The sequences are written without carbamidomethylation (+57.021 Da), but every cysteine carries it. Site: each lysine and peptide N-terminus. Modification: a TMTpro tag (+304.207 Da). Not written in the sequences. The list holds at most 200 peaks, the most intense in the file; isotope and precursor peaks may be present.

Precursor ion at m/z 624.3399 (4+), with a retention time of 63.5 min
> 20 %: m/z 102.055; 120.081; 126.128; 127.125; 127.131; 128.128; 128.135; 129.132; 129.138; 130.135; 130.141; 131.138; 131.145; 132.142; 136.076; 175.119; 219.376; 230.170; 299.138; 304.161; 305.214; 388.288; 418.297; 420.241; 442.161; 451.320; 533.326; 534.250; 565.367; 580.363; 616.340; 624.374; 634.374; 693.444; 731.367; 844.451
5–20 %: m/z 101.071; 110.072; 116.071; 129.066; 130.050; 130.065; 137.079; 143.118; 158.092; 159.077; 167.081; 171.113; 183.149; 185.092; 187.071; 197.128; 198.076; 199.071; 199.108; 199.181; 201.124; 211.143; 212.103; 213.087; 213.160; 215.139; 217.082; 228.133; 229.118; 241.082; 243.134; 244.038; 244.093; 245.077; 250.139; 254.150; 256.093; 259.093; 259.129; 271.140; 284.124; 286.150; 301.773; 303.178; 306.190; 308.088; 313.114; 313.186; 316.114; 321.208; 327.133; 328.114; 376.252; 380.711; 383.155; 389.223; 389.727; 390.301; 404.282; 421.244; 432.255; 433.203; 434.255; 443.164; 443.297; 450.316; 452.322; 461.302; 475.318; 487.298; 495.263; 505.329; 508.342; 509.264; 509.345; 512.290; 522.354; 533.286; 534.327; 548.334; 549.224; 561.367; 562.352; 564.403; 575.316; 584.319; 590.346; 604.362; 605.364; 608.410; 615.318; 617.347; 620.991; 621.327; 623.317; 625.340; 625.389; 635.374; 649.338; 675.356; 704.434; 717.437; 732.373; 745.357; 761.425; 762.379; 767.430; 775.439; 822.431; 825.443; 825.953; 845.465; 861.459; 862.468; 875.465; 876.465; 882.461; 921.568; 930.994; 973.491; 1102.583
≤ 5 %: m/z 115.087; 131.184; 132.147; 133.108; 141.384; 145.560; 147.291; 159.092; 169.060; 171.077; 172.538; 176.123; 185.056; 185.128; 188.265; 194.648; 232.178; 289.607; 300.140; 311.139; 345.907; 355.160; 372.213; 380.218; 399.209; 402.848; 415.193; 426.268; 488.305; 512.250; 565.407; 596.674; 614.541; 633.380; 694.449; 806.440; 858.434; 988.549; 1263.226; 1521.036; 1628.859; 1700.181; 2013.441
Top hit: DITPDDKQELDEALQR - 99%
Theoretical neutral mass: 2493.3208 Da
Backbone bonds with an ion: 12 of 15
Measured neutral mass: 2493.330 Da
Residues whose order the peaks leave open: K7-Q8, A13-L14
Annotation:
* 101.071 = immonium Q
* 102.055 = immonium E
* 126.128 = reporter
* 127.125 = reporter
* 127.131 = reporter
* 128.128 = reporter
* 128.135 = reporter
* 129.132 = reporter
* 129.138 = reporter
* 130.135 = reporter
* 130.141 = reporter
* 131.138 = reporter
* 131.145 = reporter
* 132.142 = reporter
* 132.147 = reporter
* 158.092 = y1-NH3+
* 175.119 = y1+
* 176.123 = y1+ isotope
* 286.150 = y2-NH3+
* 303.178 = y2+
* 305.214 = intact tag
* 313.186 = internal-ALQ
* 316.114 = internal-DEA
* 328.114 = internal-PDD
* 420.241 = b1+
* 421.244 = b1+ isotope
* 487.298 = y4+
* 488.305 = y4+ isotope
* 505.329 = a2+
* 533.326 = b2+
* 534.327 = b2+ isotope
* 616.340 = y5+
* 617.347 = y5+ isotope
* 620.991 = y13+++
* 621.327 = y13+++ isotope
* 634.374 = b3+
* 635.374 = b3+ isotope
* 731.367 = y6+
* 732.373 = y6+ isotope
* 761.425 = b8++
* 767.430 = y10++
* 844.451 = y7+
* 882.461 = y12++
* 973.491 = y8+

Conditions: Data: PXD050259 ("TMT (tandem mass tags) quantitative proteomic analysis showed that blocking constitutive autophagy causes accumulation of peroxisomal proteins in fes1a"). The analysed material came from Arabidopsis thaliana. Conditions of this sample: material: seedlings; medium: MS solid medium. Digestion protease: trypsin. Run on Q Exactive HF, fragmented with HCD.